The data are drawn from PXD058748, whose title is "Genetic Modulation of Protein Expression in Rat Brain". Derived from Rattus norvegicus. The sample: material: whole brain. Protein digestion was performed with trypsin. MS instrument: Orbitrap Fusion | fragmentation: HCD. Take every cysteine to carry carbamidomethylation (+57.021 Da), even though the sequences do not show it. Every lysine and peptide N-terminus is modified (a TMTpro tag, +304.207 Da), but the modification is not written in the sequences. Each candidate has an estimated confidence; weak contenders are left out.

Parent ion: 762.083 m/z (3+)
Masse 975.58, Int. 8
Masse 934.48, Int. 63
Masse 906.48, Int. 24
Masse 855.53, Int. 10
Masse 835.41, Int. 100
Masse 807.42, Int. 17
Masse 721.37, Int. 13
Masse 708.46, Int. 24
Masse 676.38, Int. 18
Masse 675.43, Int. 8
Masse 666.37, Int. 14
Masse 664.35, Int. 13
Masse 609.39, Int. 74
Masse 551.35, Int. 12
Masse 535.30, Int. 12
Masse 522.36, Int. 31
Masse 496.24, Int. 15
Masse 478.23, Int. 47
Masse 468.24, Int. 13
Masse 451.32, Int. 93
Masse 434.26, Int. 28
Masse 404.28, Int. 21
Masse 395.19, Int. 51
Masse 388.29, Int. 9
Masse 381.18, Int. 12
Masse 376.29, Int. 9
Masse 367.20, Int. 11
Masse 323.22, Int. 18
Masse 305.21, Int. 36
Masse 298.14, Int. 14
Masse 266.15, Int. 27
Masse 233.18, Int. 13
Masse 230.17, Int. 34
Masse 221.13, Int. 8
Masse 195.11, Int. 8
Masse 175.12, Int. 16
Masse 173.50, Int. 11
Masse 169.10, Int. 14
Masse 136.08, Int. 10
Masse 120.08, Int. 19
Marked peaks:
835.41 b5
451.32 y1
609.39 y3
934.48 b6
395.19 int PPAE
305.21 whole tag
522.36 y2
434.26 b1
266.15 int PPA
708.46 y4
906.48 a6
120.08 immonium F
807.42 a5
496.24 int PPAET
169.10 int PA
298.14 int PAE
664.35 b3
721.37 b4
535.30 b2
855.53 y5
195.11 int PP
Assignment: ETEGNVPPAETFVSAK
Certainty: almost certain
Formula: C89[13C]14H164N20[15N]4O33; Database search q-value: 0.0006; From protein: Microtubule-actin cross-linking factor 1 (Macf1, D3ZHV2); Measured neutral mass: 2283.227 Da